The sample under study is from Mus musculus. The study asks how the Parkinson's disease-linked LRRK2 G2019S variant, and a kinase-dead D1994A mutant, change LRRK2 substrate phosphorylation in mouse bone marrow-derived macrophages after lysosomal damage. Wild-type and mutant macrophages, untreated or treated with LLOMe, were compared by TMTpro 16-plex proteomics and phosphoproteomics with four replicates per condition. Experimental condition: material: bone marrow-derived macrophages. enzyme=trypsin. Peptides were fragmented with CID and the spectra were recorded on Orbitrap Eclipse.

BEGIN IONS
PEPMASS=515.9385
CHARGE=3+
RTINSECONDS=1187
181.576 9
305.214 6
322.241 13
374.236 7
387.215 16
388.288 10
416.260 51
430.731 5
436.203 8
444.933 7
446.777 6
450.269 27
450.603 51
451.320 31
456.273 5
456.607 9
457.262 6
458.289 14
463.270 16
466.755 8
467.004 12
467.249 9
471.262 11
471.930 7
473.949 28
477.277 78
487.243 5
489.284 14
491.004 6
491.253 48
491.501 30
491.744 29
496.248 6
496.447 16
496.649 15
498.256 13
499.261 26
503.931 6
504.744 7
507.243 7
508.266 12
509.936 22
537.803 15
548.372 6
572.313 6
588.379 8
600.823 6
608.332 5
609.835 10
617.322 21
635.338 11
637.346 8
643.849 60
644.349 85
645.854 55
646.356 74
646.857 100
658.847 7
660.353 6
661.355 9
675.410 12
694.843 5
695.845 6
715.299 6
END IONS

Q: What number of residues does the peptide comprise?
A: Peptide length = 7 residues.

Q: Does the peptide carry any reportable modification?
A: Yes, list a TMTpro tag on the N-terminus, phosphorylation on S1 and a TMTpro tag on K7.

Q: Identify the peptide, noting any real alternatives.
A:
- (+304.21)-S(+79.97)QDRSHK(+304.21) [99%]

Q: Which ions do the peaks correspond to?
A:
416.260  y4++
451.320  y1
499.261  b6-H3PO4++
509.936  parent-H2O+++
617.322  b3-H3PO4
387.215  b4-H3PO4++
537.803  y6++
675.410  y3
588.379  y2
436.203  b4++
715.299  b3
305.214  tag ion
430.731  b5-H3PO4++

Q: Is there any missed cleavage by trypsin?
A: n = 1; after R4.

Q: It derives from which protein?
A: Pre-mRNA-splicing factor 38B (Prpf38b, Q80SY5), residues 499 to 505.